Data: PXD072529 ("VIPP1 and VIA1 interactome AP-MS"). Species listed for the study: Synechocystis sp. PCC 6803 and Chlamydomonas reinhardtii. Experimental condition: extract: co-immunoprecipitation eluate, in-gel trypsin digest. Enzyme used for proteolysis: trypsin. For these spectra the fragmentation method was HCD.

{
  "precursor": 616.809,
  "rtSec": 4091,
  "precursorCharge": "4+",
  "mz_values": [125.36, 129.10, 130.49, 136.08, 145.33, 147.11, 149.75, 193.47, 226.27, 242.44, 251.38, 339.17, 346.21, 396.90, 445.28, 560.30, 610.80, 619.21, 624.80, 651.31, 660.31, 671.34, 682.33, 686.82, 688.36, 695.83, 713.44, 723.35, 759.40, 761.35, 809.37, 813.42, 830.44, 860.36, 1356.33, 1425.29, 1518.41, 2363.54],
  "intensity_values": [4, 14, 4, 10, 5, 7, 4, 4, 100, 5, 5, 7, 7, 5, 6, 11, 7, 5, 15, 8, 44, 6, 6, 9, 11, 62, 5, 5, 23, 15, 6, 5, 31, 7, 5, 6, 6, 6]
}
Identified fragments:
y1-H2O: 129.10
imm Y: 136.08
y1: 147.11
y3: 346.21
y4: 445.28
y5: 560.30
b11²⁺: 624.80
b12-H2O²⁺: 651.31
b12²⁺: 660.31
y6-NH3: 671.34
b13-H2O²⁺: 686.82
y6: 688.36
b13²⁺: 695.83
y7: 759.40
b14²⁺: 761.35
b15-NH3²⁺: 809.37
y8-NH3: 813.42
y8: 830.44
Likeliest peptide: VKADRDESSPYAAMLAAQDVAQK [0.99]
PTMs: none
Molecular formula: C104H170N30O37S
Monoisotopic mass: 2463.2064 Da
Intensity explained: 59%
Bonds covered: 11 of 22
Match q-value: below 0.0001
Source protein: Small ribosomal subunit protein uS11 (RPS14, P46295)
Position in protein: 64-86